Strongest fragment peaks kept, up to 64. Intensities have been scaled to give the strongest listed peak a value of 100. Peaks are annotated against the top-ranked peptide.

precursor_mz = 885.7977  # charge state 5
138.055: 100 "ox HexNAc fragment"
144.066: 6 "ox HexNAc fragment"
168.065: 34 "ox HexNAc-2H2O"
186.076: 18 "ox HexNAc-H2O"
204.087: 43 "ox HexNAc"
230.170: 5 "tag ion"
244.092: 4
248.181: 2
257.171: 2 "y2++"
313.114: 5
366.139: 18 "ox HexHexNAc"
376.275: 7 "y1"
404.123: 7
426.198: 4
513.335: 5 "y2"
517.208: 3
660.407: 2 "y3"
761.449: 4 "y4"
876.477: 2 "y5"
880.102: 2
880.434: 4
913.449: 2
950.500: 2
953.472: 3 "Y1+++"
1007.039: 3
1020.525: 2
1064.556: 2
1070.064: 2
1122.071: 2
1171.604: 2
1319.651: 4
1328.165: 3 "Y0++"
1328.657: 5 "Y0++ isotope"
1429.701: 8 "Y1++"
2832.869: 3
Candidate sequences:
#1 (+229.16)-DQC(+57.02)IVDDITYNVNDTFHK(+229.16), glycosylated (about 1769 Da of glycan, composition uncertain), taking the precursor as the M+1 isotope peak [90%]
Measured neutral mass: 4423.952 Da

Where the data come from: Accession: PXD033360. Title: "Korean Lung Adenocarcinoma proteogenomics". Material from Homo sapiens was analysed. The sample: material: lung tissue; clinical group: never-smoker lung adenocarcinoma without EGFR or ALK alteration; extract: tryptic peptides, high-pH reversed-phase fraction, global proteome; fraction: 4. Enzyme: trypsin. How were the spectra acquired? On Q Exactive, using HCD.